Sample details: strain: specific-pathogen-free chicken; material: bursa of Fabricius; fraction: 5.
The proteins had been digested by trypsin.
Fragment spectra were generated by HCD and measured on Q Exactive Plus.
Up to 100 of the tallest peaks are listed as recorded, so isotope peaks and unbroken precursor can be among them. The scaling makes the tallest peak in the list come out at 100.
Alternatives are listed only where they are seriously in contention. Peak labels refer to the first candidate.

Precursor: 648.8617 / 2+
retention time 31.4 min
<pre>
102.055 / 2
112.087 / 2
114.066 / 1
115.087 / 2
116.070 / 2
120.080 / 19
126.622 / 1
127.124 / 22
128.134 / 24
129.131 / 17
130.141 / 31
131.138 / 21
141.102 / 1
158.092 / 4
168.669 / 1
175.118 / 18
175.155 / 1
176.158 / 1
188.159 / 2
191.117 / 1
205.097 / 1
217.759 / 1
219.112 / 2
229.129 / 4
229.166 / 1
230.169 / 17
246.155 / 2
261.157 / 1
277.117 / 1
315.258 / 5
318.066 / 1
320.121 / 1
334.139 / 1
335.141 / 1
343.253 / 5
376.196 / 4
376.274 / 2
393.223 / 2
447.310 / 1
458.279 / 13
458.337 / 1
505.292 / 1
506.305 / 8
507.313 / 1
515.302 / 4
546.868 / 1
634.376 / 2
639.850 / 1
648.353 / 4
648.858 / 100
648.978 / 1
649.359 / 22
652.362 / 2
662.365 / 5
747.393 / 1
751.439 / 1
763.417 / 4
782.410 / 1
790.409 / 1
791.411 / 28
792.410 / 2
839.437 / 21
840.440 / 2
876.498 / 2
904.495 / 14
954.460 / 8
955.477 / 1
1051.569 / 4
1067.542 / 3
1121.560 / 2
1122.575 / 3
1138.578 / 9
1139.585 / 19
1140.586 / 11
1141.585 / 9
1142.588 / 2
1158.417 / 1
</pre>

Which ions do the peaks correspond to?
[(175.118, "y1+"), (246.155, "y2+"), (393.223, "y3+"), (506.305, "y4+"), (782.410, "y6+"), (839.437, "y7+"), (954.460, "y8+"), (343.253, "b1+"), (458.279, "b2+"), (515.302, "b3+"), (662.365, "b4+"), (791.411, "b5+"), (904.495, "b6+"), (1051.569, "b7+"), (158.092, "y1-NH3+"), (229.129, "y2-NH3+"), (376.196, "y3-NH3+"), (315.258, "a1+"), (634.376, "a4+"), (763.417, "a5+"), (876.498, "a6+"), (639.850, "p-H2O++"), (648.858, "p++"), (191.117, "int FA-CO"), (205.097, "int GF"), (219.112, "int FA"), (261.157, "int IF"), (277.117, "int FE"), (320.121, "int N[Deamidated]GF"), (334.139, "int GFE"), (102.055, "immonium E"), (112.087, "immonium R-NH3"), (120.080, "immonium F"), (230.169, "whole tag"), (127.124, "tag reporter"), (128.134, "tag reporter"), (129.131, "tag reporter"), (130.141, "tag reporter"), (131.138, "tag reporter"), (507.313, "y4+ isotope"), (649.359, "p++ isotope"), (792.410, "b5+ isotope"), (840.440, "y7+ isotope")]

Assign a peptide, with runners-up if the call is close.
#1 [TMT6plex]-LN[Deamidated]GFEIFAR (near certain, 99%)

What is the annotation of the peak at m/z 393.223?
m/z 393.223 is due to y3+, that is, the last 3 residues (FAR), charge 1+.